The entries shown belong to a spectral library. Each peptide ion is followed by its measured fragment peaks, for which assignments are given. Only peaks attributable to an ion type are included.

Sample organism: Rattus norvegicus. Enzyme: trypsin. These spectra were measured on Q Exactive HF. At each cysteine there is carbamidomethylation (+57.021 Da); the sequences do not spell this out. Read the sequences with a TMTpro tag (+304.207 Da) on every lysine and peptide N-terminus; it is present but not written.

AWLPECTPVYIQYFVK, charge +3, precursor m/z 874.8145
[
* 120.081 -> 11 imm F
* 136.076 -> 13 imm Y
* 159.092 -> 4 imm W
* 169.133 -> 14 int(PV-CO)
* 197.128 -> 14 int(PV)
* 227.103 -> 6 int(PE)
* 242.150 -> 5 int(IQ)
* 249.160 -> 6 int(YI-CO)
* 277.155 -> 3 int(YI)
* 360.192 -> 16 int(PVY)
* 376.251 -> 7 b_1+
* 405.213 -> 7 int(YIQ)
* 451.320 -> 53 y_1+
* 473.276 -> 3 int(PVYI)
* 488.181 -> 4 int(PECT)
* 550.388 -> 39 y_2+
* 562.331 -> 16 b_2+
* 601.334 -> 5 int(PVYIQ)
* 647.420 -> 5 a_3+
* 675.415 -> 100 b_3+
* 684.302 -> 6 int(PECTPV)
* 697.457 -> 51 y_3+
* 772.467 -> 3 b_4+
* 860.520 -> 45 y_4+
* 901.511 -> 25 b_5+
* 971.552 -> 11 y_5-NH3+
* 988.578 -> 23 y_5+
* 1061.541 -> 18 b_6+
* 1101.663 -> 12 y_6+
* 1134.595 -> 4 a_7+
* 1144.578 -> 17 b_7-H2O+
* 1162.588 -> 63 b_7+
* 1241.630 -> 6 b_8-H2O+
* 1259.640 -> 3 b_8+
* 1264.726 -> 7 y_7+
* 1330.716 -> 3 a_9+
* 1340.700 -> 3 b_9-H2O+
* 1358.710 -> 27 b_9+
* 1460.849 -> 7 y_9+
* 1521.773 -> 12 b_10+
* 1634.856 -> 5 b_11+
* 1925.978 -> 5 b_13+
]
Est. probability: 0.99

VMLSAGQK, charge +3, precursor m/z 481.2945
[
* 159.076 -> 7 int(SA)
* 186.087 -> 8 int(GQ)
* 216.098 -> 4 int(SAG)
* 226.163 -> 6 y_1++
* 305.214 -> 21 tag ion
* 376.287 -> 10 a_1+
* 404.283 -> 64 b_1+
* 451.319 -> 94 y_1+
* 507.329 -> 4 a_2+
* 535.323 -> 100 b_2+
* 562.351 -> 37 y_2-NH3+
* 579.379 -> 14 y_2+
* 619.373 -> 19 y_3-NH3+
* 620.412 -> 6 a_3+
* 636.400 -> 34 y_3+
* 648.407 -> 48 b_3+
* 690.409 -> 3 y_4-NH3+
* 707.440 -> 11 y_4+
* 717.428 -> 62 b_4-H2O+
* 735.439 -> 40 b_4+
* 788.464 -> 5 b_5-H2O+
* 794.466 -> 6 y_5+
* 806.477 -> 5 b_5+
* 863.497 -> 6 b_6+
]
Est. probability: 0.99

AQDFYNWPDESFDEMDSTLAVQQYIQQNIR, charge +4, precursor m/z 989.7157
[
* 120.081 -> 30 imm F
* 136.076 -> 46 imm Y
* 159.091 -> 97 imm W
* 175.119 -> 14 y_1+
* 213.087 -> 8 int(PD)
* 228.134 -> 3 int(VQ)
* 245.077 -> 6 int(DE)
* 257.124 -> 5 int(QQ)
* 278.113 -> 8 int(YN)
* 288.203 -> 6 y_2+
* 342.129 -> 13 int(PDE)
* 376.251 -> 10 b_1+
* 402.246 -> 12 y_3+
* 429.160 -> 7 int(PDES)
* 504.310 -> 10 b_2+
* 530.304 -> 20 y_4+
* 619.337 -> 61 b_3+
* 641.338 -> 5 y_5-NH3+
* 658.363 -> 40 y_5+
* 691.257 -> 15 int(PDESFD)
* 738.411 -> 9 a_4+
* 766.405 -> 78 b_4+
* 771.447 -> 34 y_6+
* 901.474 -> 8 a_5+
* 929.469 -> 42 b_5+
* 934.510 -> 41 y_7+
* 1015.517 -> 10 a_6+
* 1043.511 -> 100 b_6+
* 1062.568 -> 36 y_8+
* 1173.601 -> 11 y_9-NH3+
* 1184.570 -> 4 y_20-H2O++
* 1190.627 -> 48 y_9+
* 1201.596 -> 12 a_7+
* 1212.565 -> 7 b_7-NH3+
* 1229.591 -> 50 b_7+
* 1272.670 -> 3 y_10-NH3+
* 1289.696 -> 25 y_10+
* 1343.707 -> 4 y_11-NH3+
* 1360.733 -> 24 y_11+
* 1473.817 -> 8 y_12+
* 1574.865 -> 3 y_13+
* 1640.721 -> 3 b_11-NH3+
* 1661.896 -> 5 y_14+
* 1776.923 -> 3 y_15+
* 1902.815 -> 4 b_13-NH3+
* 2031.855 -> 6 b_14-NH3+
]
Est. probability: 0.99

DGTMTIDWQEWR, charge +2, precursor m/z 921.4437
[
* 158.092 -> 2 y_1-NH3+
* 159.092 -> 7 imm W
* 175.119 -> 9 y_1+
* 305.214 -> 4 tag ion
* 344.171 -> 3 y_2-NH3+
* 361.198 -> 15 y_2+
* 420.241 -> 10 b_1+
* 444.187 -> 2 int(WQE)
* 477.264 -> 1 b_2+
* 490.241 -> 2 y_3+
* 578.310 -> 4 b_3+
* 618.301 -> 2 y_4+
* 709.351 -> 5 b_4+
* 787.350 -> 2 y_5-NH3+
* 792.388 -> 3 b_5-H2O+
* 804.378 -> 69 y_5+
* 810.398 -> 7 b_5+
* 902.379 -> 2 y_6-NH3+
* 905.472 -> 2 b_6-H2O+
* 919.404 -> 2 y_6+
* 923.482 -> 4 b_6+
* 1020.499 -> 1 b_7-H2O+
* 1032.490 -> 3 y_7+
* 1038.509 -> 25 b_7+
* 1133.538 -> 4 y_8+
* 1196.594 -> 1 a_8+
* 1224.590 -> 3 b_8+
* 1264.577 -> 4 y_9+
* 1352.646 -> 2 b_9+
* 1365.626 -> 2 y_10+
* 1404.632 -> 2 y_11-H2O+
* 1422.647 -> 34 y_11+
* 1481.690 -> 4 b_10+
* 1841.879 -> 100 precursor+
]
Est. probability: 0.99

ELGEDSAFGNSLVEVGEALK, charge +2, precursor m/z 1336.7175
[
* 305.214 -> 10 tag ion
* 406.261 -> 5 a_1+
* 434.257 -> 28 b_1+
* 451.320 -> 47 y_1+
* 519.346 -> 3 a_2+
* 547.341 -> 19 b_2+
* 564.404 -> 22 y_2+
* 604.362 -> 9 b_3+
* 635.441 -> 28 y_3+
* 705.411 -> 4 a_4+
* 733.405 -> 15 b_4+
* 764.484 -> 9 y_4+
* 803.495 -> 2 y_5-H2O+
* 821.505 -> 64 y_5+
* 848.432 -> 47 b_5+
* 907.470 -> 2 a_6+
* 917.454 -> 3 b_6-H2O+
* 920.573 -> 30 y_6+
* 935.463 -> 20 b_6+
* 978.505 -> 7 a_7+
* 988.489 -> 8 b_7-H2O+
* 1006.501 -> 36 b_7+
* 1031.604 -> 7 y_7-H2O+
* 1049.616 -> 38 y_7+
* 1125.577 -> 7 a_8+
* 1148.684 -> 20 y_8+
* 1153.569 -> 30 b_8+
* 1210.591 -> 12 b_9+
* 1261.770 -> 9 y_9+
* 1296.639 -> 2 a_10+
* 1324.633 -> 19 b_10+
* 1348.800 -> 11 y_10+
* 1383.669 -> 2 a_11+
* 1393.654 -> 10 b_11-H2O+
* 1411.666 -> 26 b_11+
* 1462.843 -> 4 y_11+
* 1496.756 -> 4 a_12+
* 1506.737 -> 12 b_12-H2O+
* 1519.864 -> 15 y_12+
* 1524.750 -> 17 b_12+
* 1606.804 -> 4 b_13-NH3+
* 1623.819 -> 23 b_13+
* 1666.934 -> 8 y_13+
* 1735.841 -> 4 b_14-NH3+
* 1737.969 -> 3 y_14+
* 1752.861 -> 20 b_14+
* 1825.002 -> 10 y_15+
* 1851.930 -> 11 b_15+
* 2037.987 -> 4 b_17+
* 2126.090 -> 2 y_18+
* 2672.429 -> 100 precursor+
]
Est. probability: 0.99

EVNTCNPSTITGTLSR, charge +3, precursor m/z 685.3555
[
* 175.119 -> 18 y_1+
* 305.214 -> 26 tag ion
* 434.257 -> 59 b_1+
* 533.301 -> 21 y_5+
* 533.330 -> 46 b_2+
* 634.352 -> 99 y_6+
* 647.369 -> 100 b_3+
* 720.421 -> 12 a_4+
* 730.405 -> 35 b_4-H2O+
* 747.436 -> 21 y_7+
* 748.414 -> 19 b_4+
* 848.484 -> 23 y_8+
* 935.516 -> 17 y_9+
]
Est. probability: 0.99